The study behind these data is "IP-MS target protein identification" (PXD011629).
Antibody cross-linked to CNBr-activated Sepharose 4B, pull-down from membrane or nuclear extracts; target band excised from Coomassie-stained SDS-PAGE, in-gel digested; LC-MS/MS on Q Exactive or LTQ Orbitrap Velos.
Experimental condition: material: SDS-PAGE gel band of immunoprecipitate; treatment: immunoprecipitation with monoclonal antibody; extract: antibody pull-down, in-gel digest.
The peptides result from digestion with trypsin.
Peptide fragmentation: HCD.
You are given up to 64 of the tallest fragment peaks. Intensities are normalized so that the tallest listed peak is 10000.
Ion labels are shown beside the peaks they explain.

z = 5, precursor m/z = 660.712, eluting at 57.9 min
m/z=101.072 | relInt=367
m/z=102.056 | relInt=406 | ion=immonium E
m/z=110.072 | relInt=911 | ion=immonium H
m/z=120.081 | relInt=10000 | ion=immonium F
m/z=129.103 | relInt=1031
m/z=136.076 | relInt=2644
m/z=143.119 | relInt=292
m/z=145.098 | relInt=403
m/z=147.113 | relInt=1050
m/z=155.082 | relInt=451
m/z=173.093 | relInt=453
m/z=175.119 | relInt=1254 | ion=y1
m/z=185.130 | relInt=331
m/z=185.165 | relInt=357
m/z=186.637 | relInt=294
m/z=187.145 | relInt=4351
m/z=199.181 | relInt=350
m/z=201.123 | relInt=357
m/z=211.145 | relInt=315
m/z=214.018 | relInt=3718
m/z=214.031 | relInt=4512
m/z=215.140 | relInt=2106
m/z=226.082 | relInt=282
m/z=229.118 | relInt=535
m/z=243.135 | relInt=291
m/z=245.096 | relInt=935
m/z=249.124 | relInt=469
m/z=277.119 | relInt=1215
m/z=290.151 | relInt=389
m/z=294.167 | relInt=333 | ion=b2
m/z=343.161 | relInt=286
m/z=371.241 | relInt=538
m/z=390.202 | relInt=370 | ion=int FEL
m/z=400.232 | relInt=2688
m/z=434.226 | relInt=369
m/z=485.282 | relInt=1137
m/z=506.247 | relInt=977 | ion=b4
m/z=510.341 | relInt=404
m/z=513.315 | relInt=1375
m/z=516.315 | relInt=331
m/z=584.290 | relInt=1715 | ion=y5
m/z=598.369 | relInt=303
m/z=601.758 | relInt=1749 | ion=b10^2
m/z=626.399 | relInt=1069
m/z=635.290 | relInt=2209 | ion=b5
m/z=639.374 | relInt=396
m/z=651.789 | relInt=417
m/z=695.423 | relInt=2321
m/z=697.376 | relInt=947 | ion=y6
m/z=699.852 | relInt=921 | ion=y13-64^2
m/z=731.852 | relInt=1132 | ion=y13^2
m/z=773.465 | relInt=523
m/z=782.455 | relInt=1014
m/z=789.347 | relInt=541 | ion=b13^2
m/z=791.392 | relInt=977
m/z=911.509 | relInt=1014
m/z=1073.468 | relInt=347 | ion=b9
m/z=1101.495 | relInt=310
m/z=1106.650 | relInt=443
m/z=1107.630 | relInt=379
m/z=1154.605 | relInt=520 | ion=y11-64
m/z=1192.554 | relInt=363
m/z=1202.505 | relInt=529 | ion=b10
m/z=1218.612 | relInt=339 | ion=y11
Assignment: RHPDEPPEDEVFELFPM[Oxidation]FM[Oxidation]GGLLSAHNR
Confidence in the match: 90%
Mods: oxidation on M17 and oxidation on M19
Elemental formula: C146H215N39O45S2
Calculated mass: 3298.5176 Da
Intensity explained: 36%
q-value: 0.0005
Protein: NLR family member X1 (NLRX1, Q86UT6)
Protein's organism: Homo sapiens
Observed mass: 3298.524 Da
Residues whose order the peaks leave open: R1-H2, P3-D4, P6-D9, V11-E13, L14-F15, P16-M17, F18-L22, S24-N27